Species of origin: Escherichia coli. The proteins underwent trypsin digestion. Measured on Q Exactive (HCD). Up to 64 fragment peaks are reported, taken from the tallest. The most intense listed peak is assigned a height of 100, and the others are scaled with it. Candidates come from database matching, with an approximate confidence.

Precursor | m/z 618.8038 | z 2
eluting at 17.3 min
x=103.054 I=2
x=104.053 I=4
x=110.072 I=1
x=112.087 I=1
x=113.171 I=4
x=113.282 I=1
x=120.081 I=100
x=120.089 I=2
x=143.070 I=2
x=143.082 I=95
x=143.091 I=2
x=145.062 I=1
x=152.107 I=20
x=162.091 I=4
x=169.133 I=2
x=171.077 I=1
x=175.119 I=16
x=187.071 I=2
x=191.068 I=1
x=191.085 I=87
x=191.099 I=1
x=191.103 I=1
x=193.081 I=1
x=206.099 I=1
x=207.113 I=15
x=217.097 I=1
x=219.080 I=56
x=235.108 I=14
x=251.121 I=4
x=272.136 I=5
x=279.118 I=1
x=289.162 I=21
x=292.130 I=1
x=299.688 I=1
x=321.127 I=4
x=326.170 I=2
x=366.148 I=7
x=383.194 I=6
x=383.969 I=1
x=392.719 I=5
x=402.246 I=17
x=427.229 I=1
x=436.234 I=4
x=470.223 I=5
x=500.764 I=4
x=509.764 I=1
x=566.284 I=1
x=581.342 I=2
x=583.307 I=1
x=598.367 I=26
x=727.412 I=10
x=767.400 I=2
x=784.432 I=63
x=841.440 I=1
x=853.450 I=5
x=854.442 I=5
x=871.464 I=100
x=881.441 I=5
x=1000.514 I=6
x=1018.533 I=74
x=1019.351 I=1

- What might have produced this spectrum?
  SMFSGEK(+68.03)INR (confident, 99%)

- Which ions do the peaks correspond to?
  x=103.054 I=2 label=unassigned
x=104.053 I=4 label=Imm-M
x=110.072 I=1 label=unassigned
x=112.087 I=1 label=Imm-R-NH3
x=113.171 I=4 label=unassigned
x=113.282 I=1 label=unassigned
x=120.081 I=100 label=Imm-F
x=120.089 I=2 label=unassigned
x=143.070 I=2 label=unassigned
x=143.082 I=95 label=unassigned
x=143.091 I=2 label=unassigned
x=145.062 I=1 label=int SG
x=152.107 I=20 label=unassigned
x=162.091 I=4 label=unassigned
x=169.133 I=2 label=unassigned
x=171.077 I=1 label=unassigned
x=175.119 I=16 label=y1
x=187.071 I=2 label=int GE
x=191.068 I=1 label=unassigned
x=191.085 I=87 label=a2
x=191.099 I=1 label=unassigned
x=191.103 I=1 label=unassigned
x=193.081 I=1 label=unassigned
x=206.099 I=1 label=unassigned
x=207.113 I=15 label=int FS-CO
x=217.097 I=1 label=int FS-H2O
x=219.080 I=56 label=b2
x=235.108 I=14 label=int FS
x=251.121 I=4 label=int MF-CO
x=272.136 I=5 label=y2-NH3
x=279.118 I=1 label=int MF
x=289.162 I=21 label=y2
x=292.130 I=1 label=int FSG
x=299.688 I=1 label=unassigned
x=321.127 I=4 label=unassigned
x=326.170 I=2 label=int EK(+68.03)
x=366.148 I=7 label=b3
x=383.194 I=6 label=int GEK(+68.03)
x=383.969 I=1 label=unassigned
x=392.719 I=5 label=y6++
x=402.246 I=17 label=y3
x=427.229 I=1 label=y7-H2O++
x=436.234 I=4 label=y7++
x=470.223 I=5 label=int SGEK(+68.03)
x=500.764 I=4 label=y8-H2O++
x=509.764 I=1 label=y8++
x=566.284 I=1 label=y9-H2O++
x=581.342 I=2 label=y4-NH3
x=583.307 I=1 label=unassigned
x=598.367 I=26 label=y4
x=727.412 I=10 label=y5
x=767.400 I=2 label=y6-NH3
x=784.432 I=63 label=y6
x=841.440 I=1 label=unassigned
x=853.450 I=5 label=y7-H2O
x=854.442 I=5 label=y7-NH3
x=871.464 I=100 label=y7
x=881.441 I=5 label=unassigned
x=1000.514 I=6 label=y8-H2O
x=1018.533 I=74 label=y8
x=1019.351 I=1 label=unassigned